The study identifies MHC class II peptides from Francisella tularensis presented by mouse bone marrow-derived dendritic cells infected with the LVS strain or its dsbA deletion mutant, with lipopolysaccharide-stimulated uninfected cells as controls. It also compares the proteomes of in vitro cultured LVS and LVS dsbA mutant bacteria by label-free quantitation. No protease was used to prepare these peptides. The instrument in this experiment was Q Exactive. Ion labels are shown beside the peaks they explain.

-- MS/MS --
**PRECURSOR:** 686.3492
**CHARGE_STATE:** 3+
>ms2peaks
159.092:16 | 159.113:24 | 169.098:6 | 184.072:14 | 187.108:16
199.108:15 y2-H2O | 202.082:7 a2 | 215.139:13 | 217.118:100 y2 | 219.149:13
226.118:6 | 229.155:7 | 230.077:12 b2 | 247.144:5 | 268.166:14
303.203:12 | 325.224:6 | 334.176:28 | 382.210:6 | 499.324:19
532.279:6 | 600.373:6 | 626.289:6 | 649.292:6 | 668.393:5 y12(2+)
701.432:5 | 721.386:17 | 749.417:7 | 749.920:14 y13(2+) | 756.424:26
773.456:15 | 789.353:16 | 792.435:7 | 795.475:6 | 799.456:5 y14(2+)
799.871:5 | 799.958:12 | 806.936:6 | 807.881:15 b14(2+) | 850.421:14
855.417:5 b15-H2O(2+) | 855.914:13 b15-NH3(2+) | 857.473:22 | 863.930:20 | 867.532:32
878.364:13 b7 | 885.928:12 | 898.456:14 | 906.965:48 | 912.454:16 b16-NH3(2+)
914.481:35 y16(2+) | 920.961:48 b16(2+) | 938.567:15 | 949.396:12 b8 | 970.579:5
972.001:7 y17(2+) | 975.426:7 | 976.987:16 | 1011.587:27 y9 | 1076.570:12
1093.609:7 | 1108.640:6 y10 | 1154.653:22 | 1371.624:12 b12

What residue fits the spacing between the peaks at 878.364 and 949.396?
The separation is 71.032, consistent with alanine (A) at residue mass 71.037.

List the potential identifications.
NDDDVYRAPPIDRSILPT [99%]

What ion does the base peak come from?
Assignment for m/z 217.118: y2, i.e. the last 2 residues (PT), charge 1+.

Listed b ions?
b2, b7, b8, b12, b14 and b16.

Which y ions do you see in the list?
y2, y9, y10, y12, y13, y14, y16 and y17.

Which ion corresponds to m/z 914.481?
mz=914.481; ion=y16(2+); description=the last 16 residues (DDVYRAPPIDRSILPT), charge 2+